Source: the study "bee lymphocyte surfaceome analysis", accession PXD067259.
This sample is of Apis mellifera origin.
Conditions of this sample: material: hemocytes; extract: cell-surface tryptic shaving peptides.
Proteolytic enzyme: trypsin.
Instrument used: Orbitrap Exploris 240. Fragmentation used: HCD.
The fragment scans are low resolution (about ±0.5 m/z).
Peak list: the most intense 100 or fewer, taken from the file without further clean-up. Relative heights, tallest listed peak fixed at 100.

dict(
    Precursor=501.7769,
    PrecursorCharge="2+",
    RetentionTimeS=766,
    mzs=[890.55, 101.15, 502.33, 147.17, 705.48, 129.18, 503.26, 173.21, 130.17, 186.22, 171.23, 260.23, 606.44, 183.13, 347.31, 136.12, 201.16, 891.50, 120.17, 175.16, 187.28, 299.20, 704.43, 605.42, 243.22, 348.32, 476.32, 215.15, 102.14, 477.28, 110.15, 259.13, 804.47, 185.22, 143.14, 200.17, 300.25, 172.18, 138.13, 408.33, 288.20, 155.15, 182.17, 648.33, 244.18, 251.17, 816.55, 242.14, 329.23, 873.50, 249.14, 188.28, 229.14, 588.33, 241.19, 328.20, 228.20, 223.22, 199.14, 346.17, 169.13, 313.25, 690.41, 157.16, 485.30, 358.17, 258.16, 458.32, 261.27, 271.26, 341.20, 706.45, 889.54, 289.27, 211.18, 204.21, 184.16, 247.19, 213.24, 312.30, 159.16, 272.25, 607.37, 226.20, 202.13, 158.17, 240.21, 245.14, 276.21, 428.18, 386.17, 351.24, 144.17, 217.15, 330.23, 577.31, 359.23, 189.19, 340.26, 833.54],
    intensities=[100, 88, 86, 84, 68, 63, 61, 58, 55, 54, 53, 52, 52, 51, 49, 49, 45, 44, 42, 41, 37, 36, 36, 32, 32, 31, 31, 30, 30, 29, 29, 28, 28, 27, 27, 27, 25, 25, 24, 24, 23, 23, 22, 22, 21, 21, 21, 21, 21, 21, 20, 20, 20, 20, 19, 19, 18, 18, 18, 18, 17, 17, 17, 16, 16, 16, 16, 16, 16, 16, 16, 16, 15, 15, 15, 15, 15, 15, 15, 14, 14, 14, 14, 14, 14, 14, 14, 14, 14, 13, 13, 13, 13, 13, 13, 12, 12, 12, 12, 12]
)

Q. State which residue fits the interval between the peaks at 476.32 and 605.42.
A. Peak-to-peak difference 129.10; matches glutamate (E), residue mass 129.04.

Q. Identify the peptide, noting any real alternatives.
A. LGQVEESLK
Confidence: 99%

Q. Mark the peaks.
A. 147.17 y1 | 129.18 y1-H2O | 171.23 b2 | 260.23 y2 | 347.31 y3 | 299.20 b3 | 704.43 y6 | 605.42 y5 | 476.32 y4 | 143.14 a2 | 329.23 y3-H2O | 588.33 y5-NH3 | 458.32 y4-H2O | 271.26 a3 | 889.54 y8

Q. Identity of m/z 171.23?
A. m/z 171.23 is identified as b2, representing the first 2 residues (LG), charge 1+.